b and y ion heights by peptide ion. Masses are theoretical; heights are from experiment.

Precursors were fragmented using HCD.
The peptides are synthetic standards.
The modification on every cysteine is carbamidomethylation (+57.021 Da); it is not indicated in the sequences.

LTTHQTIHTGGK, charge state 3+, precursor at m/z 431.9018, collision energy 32
[
147.113 [17] (y1+)
204.134 [19] (y2+)
215.139 [18] (b2+)
250.135 [21] (y5++)
261.156 [46] (y3+)
362.203 [79] (y4+)
489.759 [100] (y9++)
499.262 [49] (y5+)
540.283 [44] (y10++)
581.304 [13] (b5+)
590.807 [54] (y11++)
612.346 [14] (y6+)
682.352 [19] (b6+)
713.394 [41] (y7+)
841.453 [48] (y8+)
978.512 [14] (y9+)
]

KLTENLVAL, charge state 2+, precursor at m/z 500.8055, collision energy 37
[
132.102 [100] (y1+)
203.139 [60] (y2+)
343.234 [6] (b3+)
472.277 [13] (b4+)
586.320 [32] (b5+)
699.404 [53] (b6+)
798.472 [12] (b7+)
]

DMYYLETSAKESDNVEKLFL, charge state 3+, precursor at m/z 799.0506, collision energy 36
[
132.102 [14] (y1+)
247.075 [100] (b2+)
279.170 [27] (y2+)
392.254 [3] (y3+)
410.138 [71] (b3+)
520.349 [16] (y4+)
573.201 [10] (b4+)
649.392 [10] (y5+)
661.354 [3] (y11++)
686.285 [3] (b5+)
696.872 [2] (y12++)
740.388 [4] (y13++)
790.912 [7] (y14++)
815.328 [2] (b6+)
855.433 [8] (y15++)
862.503 [5] (y7+)
911.975 [6] (y16++)
993.507 [5] (y17++)
1064.562 [2] (y9+)
1193.605 [3] (y10+)
]

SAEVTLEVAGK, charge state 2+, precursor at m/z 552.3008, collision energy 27
[
147.113 [2] (y1+)
159.076 [64] (b2+)
204.134 [12] (y2+)
275.171 [19] (y3+)
288.119 [77] (b3+)
308.687 [1] (y6++)
374.240 [17] (y4+)
387.187 [14] (b4+)
408.745 [2] (y8++)
473.266 [3] (y9++)
488.235 [5] (b5+)
503.282 [26] (y5+)
508.785 [1] (y10++)
601.319 [1] (b6+)
616.366 [28] (y6+)
717.414 [100] (y7+)
730.362 [1] (b7+)
816.483 [52] (y8+)
829.430 [1] (b8+)
900.467 [1] (b9+)
945.525 [36] (y9+)
1016.562 [1] (y10+)
]

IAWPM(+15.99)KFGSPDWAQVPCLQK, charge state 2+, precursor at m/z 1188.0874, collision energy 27
[
388.255 [3] (y3+)
645.339 [100] (y5+)
743.391 [3] (b6+)
744.407 [12] (y6+)
865.922 [4] (b15++)
872.466 [6] (y7+)
880.943 [4] (y15++)
890.459 [5] (b7+)
943.503 [6] (y8+)
1002.987 [98] (y17++)
1034.513 [9] (b9+)
1096.027 [27] (y18++)
1129.582 [16] (y9+)
1246.593 [7] (b11+)
1341.662 [17] (y11+)
1428.694 [5] (y12+)
1432.672 [4] (b12+)
1485.715 [14] (y13+)
1632.784 [9] (y14+)
1730.836 [25] (b15+)
1760.879 [6] (y15+)
]

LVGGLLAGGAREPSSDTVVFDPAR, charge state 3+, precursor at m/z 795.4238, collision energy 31
[
175.119 [13] (y1+)
213.160 [20] (b2+)
270.181 [4] (b3+)
327.203 [14] (b4+)
343.209 [100] (y3+)
440.287 [10] (b5+)
458.236 [4] (y4+)
553.371 [3] (b6+)
605.304 [12] (y5+)
645.820 [2] (y12++)
704.373 [15] (y6+)
803.441 [4] (y7+)
823.910 [2] (y15++)
852.421 [8] (y16++)
880.932 [32] (y17++)
904.489 [8] (y8+)
916.450 [49] (y18++)
972.992 [32] (y19++)
1029.534 [7] (y20++)
1058.045 [6] (y21++)
1086.556 [63] (y22++)
1136.090 [5] (y23++)
1290.632 [5] (y12+)
1419.675 [4] (y13+)
1831.893 [2] (y18+)
]

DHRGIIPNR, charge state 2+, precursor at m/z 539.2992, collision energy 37
[
175.119 [11] (y1+)
253.093 [5] (b2+)
289.162 [1] (y2+)
290.154 [1] (b5++)
346.696 [1] (b6++)
386.215 [6] (y3+)
395.222 [1] (b7++)
409.194 [1] (b3+)
413.256 [4] (y7++)
466.216 [1] (b4+)
481.786 [100] (y8++)
499.299 [3] (y4+)
579.300 [2] (b5+)
612.383 [2] (y5+)
669.404 [16] (y6+)
692.384 [5] (b6+)
789.437 [2] (b7+)
903.480 [2] (b8+)
]

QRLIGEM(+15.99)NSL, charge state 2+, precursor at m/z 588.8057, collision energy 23
[
132.102 [5] (y1+)
219.134 [19] (y2+)
285.167 [10] (b2+)
333.177 [9] (y3+)
398.251 [10] (b3+)
422.721 [8] (b7++)
479.742 [24] (b8++)
480.212 [11] (y4+)
511.335 [68] (b4+)
523.258 [100] (b9++)
568.357 [8] (b5+)
609.255 [2] (y5+)
666.276 [22] (y6+)
697.399 [21] (b6+)
779.360 [8] (y7+)
844.435 [24] (b7+)
892.444 [7] (y8+)
958.477 [19] (b8+)
1045.510 [5] (b9+)
]

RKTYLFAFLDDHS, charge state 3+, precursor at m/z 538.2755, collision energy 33
[
106.050 [4] (y1+)
193.629 [1] (b3++)
243.109 [57] (y2+)
275.161 [2] (b4++)
285.203 [3] (b2+)
293.627 [3] (y5++)
331.703 [12] (b5++)
358.136 [43] (y3+)
367.161 [15] (y6++)
386.251 [7] (b3+)
405.237 [10] (b6++)
440.756 [13] (b7++)
473.163 [76] (y4+)
476.214 [2] (y8++)
514.290 [6] (b8++)
549.314 [27] (b4+)
586.247 [100] (y5+)
662.398 [50] (b5+)
685.859 [4] (b11++)
733.315 [96] (y6+)
804.352 [77] (y7+)
809.467 [28] (b6+)
880.504 [30] (b7+)
951.421 [26] (y8+)
1027.572 [7] (b8+)
1064.505 [1] (y9+)
]

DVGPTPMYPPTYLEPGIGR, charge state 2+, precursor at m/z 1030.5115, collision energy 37
[
175.119 [5] (y1+)
499.299 [55] (y5+)
551.798 [6] (y10++)
600.325 [21] (y11++)
628.341 [7] (y6+)
741.425 [5] (y7+)
904.489 [6] (y8+)
1005.536 [7] (y9+)
1102.589 [19] (y10+)
1199.642 [100] (y11+)
1362.705 [14] (y12+)
1590.798 [24] (y14+)
]

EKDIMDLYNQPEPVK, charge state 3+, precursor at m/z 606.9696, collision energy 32
[
147.113 [26] (y1+)
172.121 [1] (y3++)
246.181 [4] (y2+)
258.145 [8] (b2+)
285.168 [12] (y5++)
309.152 [1] (b5++)
343.234 [71] (y3+)
373.172 [8] (b3+)
406.219 [1] (y7++)
472.277 [6] (y4+)
486.256 [6] (b4+)
487.751 [1] (y8++)
561.760 [1] (b9++)
569.329 [100] (y5+)
617.296 [7] (b5+)
625.790 [1] (b10++)
697.388 [6] (y6+)
732.323 [28] (b6+)
781.382 [1] (y13++)
811.431 [47] (y7+)
845.407 [30] (b7+)
974.494 [16] (y8+)
1008.471 [6] (b8+)
1087.578 [2] (y9+)
1122.514 [3] (b9+)
1202.605 [1] (y10+)
1250.572 [1] (b10+)
]

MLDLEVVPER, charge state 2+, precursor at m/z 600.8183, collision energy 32
[
175.119 [15] (y1+)
245.132 [28] (b2+)
304.162 [1] (y2+)
360.159 [65] (b3+)
401.214 [49] (y3+)
473.243 [6] (b4+)
500.283 [42] (y4+)
599.351 [68] (y5+)
602.285 [6] (b5+)
701.354 [4] (b6+)
728.394 [68] (y6+)
841.478 [39] (y7+)
956.505 [100] (y8+)
1069.589 [13] (y9+)
]